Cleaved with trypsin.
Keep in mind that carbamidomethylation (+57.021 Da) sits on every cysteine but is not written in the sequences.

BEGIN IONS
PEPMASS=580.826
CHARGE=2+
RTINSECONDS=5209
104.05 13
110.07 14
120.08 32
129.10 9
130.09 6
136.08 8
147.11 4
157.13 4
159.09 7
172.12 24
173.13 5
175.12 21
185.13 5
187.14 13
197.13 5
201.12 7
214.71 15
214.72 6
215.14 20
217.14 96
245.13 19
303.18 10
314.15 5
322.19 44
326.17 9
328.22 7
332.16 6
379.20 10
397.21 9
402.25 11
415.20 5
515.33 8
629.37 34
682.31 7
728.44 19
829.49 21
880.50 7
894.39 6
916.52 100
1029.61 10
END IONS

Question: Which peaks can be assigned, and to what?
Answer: 175.12 y(1) +R | 303.18 y(2) +Q | 402.25 y(3) +V | 515.33 y(4) +I | 629.37 y(5) +N | 728.44 y(6) +V | 829.49 y(7) +T | 916.52 y(8) +S | 1029.61 y(9) +L | 245.13 b(2) +ML | 332.16 b(3) +S | 314.15 b(3)-H2O | 415.20 b(4)-H2O | 217.14 a(2) | 173.13 int LS-CO | 201.12 int LS | 104.05 imm. M

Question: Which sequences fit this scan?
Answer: MLSTVNIVQR (near certain)

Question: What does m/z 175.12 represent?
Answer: Assignment for m/z 175.12: y(1), i.e. the last residue (R), charge 1+.

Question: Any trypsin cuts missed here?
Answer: None.

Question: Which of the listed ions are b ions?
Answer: b2 and b3.